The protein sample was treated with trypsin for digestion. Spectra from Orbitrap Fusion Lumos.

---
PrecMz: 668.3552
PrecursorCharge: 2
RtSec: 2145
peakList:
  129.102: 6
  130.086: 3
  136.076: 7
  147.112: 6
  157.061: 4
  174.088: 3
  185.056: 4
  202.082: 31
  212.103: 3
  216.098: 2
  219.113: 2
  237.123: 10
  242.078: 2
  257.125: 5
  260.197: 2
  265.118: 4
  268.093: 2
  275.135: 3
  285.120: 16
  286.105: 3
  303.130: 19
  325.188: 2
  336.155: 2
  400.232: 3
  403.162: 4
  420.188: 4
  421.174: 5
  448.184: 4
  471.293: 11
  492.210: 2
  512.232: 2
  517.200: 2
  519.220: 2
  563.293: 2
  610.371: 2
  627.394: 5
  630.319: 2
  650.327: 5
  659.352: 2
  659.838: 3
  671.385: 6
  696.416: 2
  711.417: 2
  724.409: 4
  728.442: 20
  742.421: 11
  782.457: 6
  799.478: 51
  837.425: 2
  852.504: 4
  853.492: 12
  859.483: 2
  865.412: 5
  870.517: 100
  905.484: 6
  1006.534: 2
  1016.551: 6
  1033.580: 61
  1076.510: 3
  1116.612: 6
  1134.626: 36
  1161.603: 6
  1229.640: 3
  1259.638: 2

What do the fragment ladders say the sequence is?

The precursor has m/z 668.3552 and charge 2+, which gives a neutral mass of 1334.696 Da.

y ladder from the C-terminus, baseline water + proton = 19.018:
y1 147.112: +128.094 = K
y2 260.197: +113.085 = L/I
y4 471.293: +211.096 = maybe N + P; order not shown
y5 627.394: +156.101 = R
y6 728.442: +101.048 = T
y7 799.478: +71.036 = A
y8 870.517: +71.039 = A
y9 1033.580: +163.063 = Y
y10 1134.626: +101.046 = T
Intact peptide (MH+) less the final y ion: 201.08 = maybe N + S; order not shown

b-ion series, N-terminus onward, starting at 1.007 (a proton):
b2 202.082: +201.075 = maybe N + S; order not shown
b3 303.130: +101.048 = T
b 865.412: +562.282 = an unresolved gap
b 1076.510: +211.098 = maybe N + P; order not shown
Beyond the last b ion, up to the whole peptide (MH+, less water): 241.18 = maybe K + L/I; order not shown

That gives [gap 201.075]TYAATR[gap 211.098]LK; these steps do not settle the rest. Any L could be I.

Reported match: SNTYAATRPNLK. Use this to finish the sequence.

201.075 Da is SN, whose residues add up to 201.075.
211.098 Da is PN, whose residues add up to 211.096.
Calculated mass 1334.694 Da; observed 1334.696 Da.

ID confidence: 99%
Fragment matches: y1-18 = 129.102, y1-17 = 130.086, immonium Y = 136.076, y1 = 147.112, a2 = 174.088, b2-17 = 185.056, b2 = 202.082, PN internal = 212.103, NT internal = 216.098, TY-28 internal = 237.123, y2 = 260.197, TY internal = 265.118, a3 = 275.135, b3-18 = 285.120, b3-17 = 286.105, b3 = 303.130, PNL internal = 325.188, TYA internal = 336.155, AATR internal = 400.232, b4-18 = 448.184, y4 = 471.293, b5-18 = 519.220, y5-17 = 610.371, y5 = 627.394, precursor-18^2+ = 659.352, precursor-17^2+ = 659.838, y6-17 = 711.417, y6 = 728.442, y7-17 = 782.457, y7 = 799.478, a8 = 837.425, y8-18 = 852.504, y8-17 = 853.492, b8 = 865.412, y8 = 870.517, y9-17 = 1016.551, y9 = 1033.580, b10 = 1076.510, y10-18 = 1116.612, y10 = 1134.626